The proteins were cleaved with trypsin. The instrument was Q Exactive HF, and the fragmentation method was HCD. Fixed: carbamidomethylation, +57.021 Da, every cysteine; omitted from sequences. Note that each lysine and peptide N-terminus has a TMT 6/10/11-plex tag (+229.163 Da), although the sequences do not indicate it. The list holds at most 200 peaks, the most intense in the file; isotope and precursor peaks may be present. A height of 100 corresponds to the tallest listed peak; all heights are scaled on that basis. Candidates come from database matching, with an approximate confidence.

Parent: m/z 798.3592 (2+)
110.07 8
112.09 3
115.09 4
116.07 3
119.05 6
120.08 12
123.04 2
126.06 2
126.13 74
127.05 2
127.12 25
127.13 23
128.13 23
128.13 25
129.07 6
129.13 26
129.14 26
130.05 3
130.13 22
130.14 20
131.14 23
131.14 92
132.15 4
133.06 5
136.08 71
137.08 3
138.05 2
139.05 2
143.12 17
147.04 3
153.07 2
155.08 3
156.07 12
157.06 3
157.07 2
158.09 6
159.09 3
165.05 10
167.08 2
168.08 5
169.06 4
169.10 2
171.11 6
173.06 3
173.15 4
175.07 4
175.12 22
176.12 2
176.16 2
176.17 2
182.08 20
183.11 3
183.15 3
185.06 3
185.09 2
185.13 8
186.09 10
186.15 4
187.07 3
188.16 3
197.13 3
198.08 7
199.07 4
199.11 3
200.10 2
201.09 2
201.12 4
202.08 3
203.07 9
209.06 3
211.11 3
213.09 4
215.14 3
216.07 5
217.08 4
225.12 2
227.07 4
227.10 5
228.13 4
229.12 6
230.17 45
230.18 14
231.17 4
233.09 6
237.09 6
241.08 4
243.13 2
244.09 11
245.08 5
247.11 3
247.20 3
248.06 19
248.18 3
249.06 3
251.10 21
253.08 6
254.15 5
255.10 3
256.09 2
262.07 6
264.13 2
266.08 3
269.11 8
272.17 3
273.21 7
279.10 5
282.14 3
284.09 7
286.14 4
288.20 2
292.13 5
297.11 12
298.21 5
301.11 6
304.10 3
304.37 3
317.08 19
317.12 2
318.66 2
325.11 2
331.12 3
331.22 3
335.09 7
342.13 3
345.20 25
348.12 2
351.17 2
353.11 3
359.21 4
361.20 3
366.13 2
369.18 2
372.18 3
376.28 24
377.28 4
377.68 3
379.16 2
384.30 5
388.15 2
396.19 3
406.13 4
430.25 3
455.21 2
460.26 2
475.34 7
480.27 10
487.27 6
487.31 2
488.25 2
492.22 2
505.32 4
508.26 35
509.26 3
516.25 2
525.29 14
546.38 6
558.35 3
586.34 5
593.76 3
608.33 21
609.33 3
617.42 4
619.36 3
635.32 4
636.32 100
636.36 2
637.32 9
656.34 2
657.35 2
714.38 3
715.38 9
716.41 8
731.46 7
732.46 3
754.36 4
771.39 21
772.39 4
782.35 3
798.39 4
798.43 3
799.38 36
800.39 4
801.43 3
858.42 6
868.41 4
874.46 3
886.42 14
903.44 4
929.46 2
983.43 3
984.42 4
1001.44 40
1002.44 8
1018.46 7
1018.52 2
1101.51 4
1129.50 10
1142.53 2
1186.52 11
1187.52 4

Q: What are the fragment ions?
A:
182.08 → y1
297.11 → y2
345.20 → b1
508.26 → b2
636.32 → b3
886.42 → b5
1001.44 → b6
1129.50 → b7
1186.52 → b8
279.10 → y2-H2O
782.35 → b4-NH3
868.41 → b5-H2O
983.43 → b6-H2O
984.42 → b6-NH3
480.27 → a2
608.33 → a3
858.42 → a5
1101.51 → a7
286.14 → int. GID
301.11 → int. DQG
331.12 → int. SDQ
348.12 → int. YSD-H2O
366.13 → int. YSD
379.16 → int. QYS
388.15 → int. SDQG
136.08 → Y immonium
230.17 → intact tag
126.13 → reporter
127.12 → reporter
127.13 → reporter
128.13 → reporter
128.13 → reporter
129.13 → reporter
129.14 → reporter
130.13 → reporter
130.14 → reporter
131.14 → reporter
131.14 → reporter
132.15 → reporter 13C
137.08 → Y immonium 13C
231.17 → intact tag 13C
509.26 → b2 13C
609.33 → a3 13C
637.32 → b3 13C
1002.44 → b6 13C
1187.52 → b8 13C

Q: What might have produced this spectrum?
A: DYQYSDQGIDY
ID confidence: 99%

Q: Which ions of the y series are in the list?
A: y1 and y2.

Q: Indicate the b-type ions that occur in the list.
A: b1, b2, b3, b5, b6, b7 and b8.

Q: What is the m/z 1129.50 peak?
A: m/z 1129.50 is labelled b7, which refers to the first 7 residues (DYQYSDQ), charge 1+.

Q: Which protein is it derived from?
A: Calponin-3 (CNN3, Q15417), residues 319 to 329.